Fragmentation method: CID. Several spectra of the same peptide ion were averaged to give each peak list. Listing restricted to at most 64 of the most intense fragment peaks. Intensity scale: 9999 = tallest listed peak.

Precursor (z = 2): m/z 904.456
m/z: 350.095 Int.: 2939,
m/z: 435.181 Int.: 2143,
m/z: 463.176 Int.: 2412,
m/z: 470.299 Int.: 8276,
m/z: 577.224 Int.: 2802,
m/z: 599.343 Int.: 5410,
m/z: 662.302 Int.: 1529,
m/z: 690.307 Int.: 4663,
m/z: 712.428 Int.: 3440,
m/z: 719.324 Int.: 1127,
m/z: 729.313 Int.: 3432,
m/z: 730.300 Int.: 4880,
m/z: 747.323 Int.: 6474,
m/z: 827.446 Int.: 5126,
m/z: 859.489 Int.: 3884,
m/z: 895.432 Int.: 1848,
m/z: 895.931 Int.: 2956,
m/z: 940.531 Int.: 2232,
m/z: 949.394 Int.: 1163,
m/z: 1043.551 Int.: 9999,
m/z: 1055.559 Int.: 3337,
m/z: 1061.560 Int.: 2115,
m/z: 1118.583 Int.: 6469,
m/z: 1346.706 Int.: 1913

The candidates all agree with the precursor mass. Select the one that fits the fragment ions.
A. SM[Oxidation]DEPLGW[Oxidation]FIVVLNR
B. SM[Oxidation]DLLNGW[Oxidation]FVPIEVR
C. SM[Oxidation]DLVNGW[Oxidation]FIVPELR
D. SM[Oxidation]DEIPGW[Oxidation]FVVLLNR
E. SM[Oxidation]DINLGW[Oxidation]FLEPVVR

E - SM[Oxidation]DINLGW[Oxidation]FLEPVVR. Series b and y, matched ions: 1 for A, 9 for B, 2 for C, 1 for D and 12 for E.

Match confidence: high, 99%
Fragment ions: y4 = 470.299 | y5 = 599.343 | y6 = 712.428 | y7 = 859.489 | y8 = 1061.560 | y9 = 1118.583 | b3 = 350.095 | b4 = 463.176 | b5 = 577.224 | b6 = 690.307 | b7 = 747.323 | b8 = 949.394 | y8-H2O = 1043.551 | b7-H2O = 729.313 | b7-NH3 = 730.300 | a4 = 435.181 | a6 = 662.302 | a7 = 719.324 | prec-H2O²⁺ = 895.432 | prec-NH3²⁺ = 895.931